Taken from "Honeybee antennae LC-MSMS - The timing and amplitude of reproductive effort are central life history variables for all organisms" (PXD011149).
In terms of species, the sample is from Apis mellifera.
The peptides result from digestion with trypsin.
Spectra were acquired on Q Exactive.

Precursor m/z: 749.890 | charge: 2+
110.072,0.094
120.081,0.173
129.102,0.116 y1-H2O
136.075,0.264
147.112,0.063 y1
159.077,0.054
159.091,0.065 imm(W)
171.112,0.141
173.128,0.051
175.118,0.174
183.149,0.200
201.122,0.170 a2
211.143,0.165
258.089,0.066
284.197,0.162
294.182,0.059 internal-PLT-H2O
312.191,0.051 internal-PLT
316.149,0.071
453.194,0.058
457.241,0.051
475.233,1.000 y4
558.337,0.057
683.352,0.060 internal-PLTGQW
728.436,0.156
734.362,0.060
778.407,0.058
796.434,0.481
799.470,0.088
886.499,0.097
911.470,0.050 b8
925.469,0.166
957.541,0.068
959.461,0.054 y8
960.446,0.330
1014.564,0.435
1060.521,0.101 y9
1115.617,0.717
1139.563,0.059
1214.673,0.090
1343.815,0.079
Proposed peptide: LDPLTGQWIPC(cam)AK
Reliability: probable, 90%
Modifications: carbamidomethylation on C11
Calculated mass: 1497.7650 Da
Intensity explained: 28%
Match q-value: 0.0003
Taxon: Apis mellifera
Neutral mass: 1497.765 Da
Order taken from the database: L1-L4, G6-W8, P10-A12